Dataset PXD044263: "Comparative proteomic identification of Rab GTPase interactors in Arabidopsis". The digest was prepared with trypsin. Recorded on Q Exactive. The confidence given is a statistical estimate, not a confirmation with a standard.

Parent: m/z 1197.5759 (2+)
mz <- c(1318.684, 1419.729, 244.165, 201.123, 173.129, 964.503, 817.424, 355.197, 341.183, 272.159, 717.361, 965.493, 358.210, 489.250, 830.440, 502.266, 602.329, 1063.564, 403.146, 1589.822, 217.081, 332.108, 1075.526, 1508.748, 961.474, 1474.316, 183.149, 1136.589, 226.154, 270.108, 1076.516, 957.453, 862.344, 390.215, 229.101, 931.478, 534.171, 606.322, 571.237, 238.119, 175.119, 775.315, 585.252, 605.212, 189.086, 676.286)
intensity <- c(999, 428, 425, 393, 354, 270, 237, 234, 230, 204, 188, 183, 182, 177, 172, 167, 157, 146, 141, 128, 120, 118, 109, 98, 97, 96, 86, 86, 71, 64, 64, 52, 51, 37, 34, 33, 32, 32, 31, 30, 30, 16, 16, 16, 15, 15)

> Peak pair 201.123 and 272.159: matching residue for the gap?
The spacing comes out at 71.036. That corresponds to alanine (A), residue mass 71.037.

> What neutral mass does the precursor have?
It is 2393.137 Da, since (m/z − 1.00728) × 2 gives that value.

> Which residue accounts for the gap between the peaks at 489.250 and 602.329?
The observed gap, 113.079, agrees with the residue mass of leucine or isoleucine (L/I), 113.084.

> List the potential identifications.
SLASEDSDGLTPSAVFSQIMNPK, 99%

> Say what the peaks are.
244.165 y2, 358.210 y3, 489.250 y4, 602.329 y5, 817.424 y7, 964.503 y8, 1063.564 y9, 1318.684 y12, 1419.729 y13, 1589.822 y15, 201.123 b2, 272.159 b3, 862.344 b9, 226.154 y2-H2O, 341.183 b4-H2O, 585.252 b6-H2O, 173.129 a2, 189.086 int SE-CO, 217.081 int SE, 332.108 int SED, 355.197 int PSAV, 403.146 int ASED, 502.266 int PSAVF

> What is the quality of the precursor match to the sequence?
The m/z should be 1197.5783 in theory, so the error is -2.0 ppm.

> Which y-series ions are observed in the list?
y2, y3, y4, y5, y7, y8, y9, y12, y13 and y15.

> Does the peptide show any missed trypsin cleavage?
Count: 0.